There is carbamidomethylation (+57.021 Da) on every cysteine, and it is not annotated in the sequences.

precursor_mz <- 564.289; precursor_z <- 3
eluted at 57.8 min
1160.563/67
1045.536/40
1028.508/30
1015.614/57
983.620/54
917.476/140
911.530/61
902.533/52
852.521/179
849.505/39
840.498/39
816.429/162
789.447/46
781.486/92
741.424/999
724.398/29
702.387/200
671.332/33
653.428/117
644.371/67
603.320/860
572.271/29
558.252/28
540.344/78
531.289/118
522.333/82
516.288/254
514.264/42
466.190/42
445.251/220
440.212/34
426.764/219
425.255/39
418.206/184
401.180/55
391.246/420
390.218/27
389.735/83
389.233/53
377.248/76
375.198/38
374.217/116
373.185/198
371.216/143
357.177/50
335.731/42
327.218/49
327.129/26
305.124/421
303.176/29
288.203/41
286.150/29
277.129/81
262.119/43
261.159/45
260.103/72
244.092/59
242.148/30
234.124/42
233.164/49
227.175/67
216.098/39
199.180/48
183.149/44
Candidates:
  [Carbamyl]-NFILDQTNVSAAAQR (very strong, 99%)
PTMs: carbamylation on the N-terminus | Theoretical neutral mass: 1689.8434 Da | Share of listed intensity explained: 47% | Cleavages seen: 12 of 14 | Source protein: Heterogeneous nuclear ribonucleoprotein U (HNRNPU, Q00839) | Residues: 576-590
Peak identities:
| m/z | ion |
|---|---|
| 199.180 | int. IL-CO |
| 216.098 | int. TN |
| 227.175 | int. IL |
| 233.164 | int. FI-CO |
| 244.092 | int. DQ |
| 261.159 | int. FI |
| 277.129 | a2 |
| 286.150 | y2-NH3 |
| 303.176 | y2 |
| 305.124 | b2 |
| 357.177 | int. LDQ |
| 374.217 | y3 |
| 401.180 | b3-NH3 |
| 418.206 | b3 |
| 445.251 | y4 |
| 514.264 | b4-NH3 |
| 516.288 | y5 |
| 531.289 | b4 |
| 572.271 | y11-NH3(2+) |
| 603.320 | y6 |
| 702.387 | y7 |
| 816.429 | y8 |
| 917.476 | y9 |
| 1028.508 | y10-NH3 |
| 1045.536 | y10 |
| 1160.563 | y11 |

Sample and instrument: Source species: Homo sapiens. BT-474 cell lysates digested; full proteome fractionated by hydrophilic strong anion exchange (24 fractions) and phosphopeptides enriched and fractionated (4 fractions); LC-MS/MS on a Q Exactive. Experimental condition: strain: BT-474; material: cultured breast cancer cells; extract: full proteome, hydrophilic strong anion exchange fractionation; fraction: 4. Enzyme: trypsin. MS2 fragmentation method: HCD.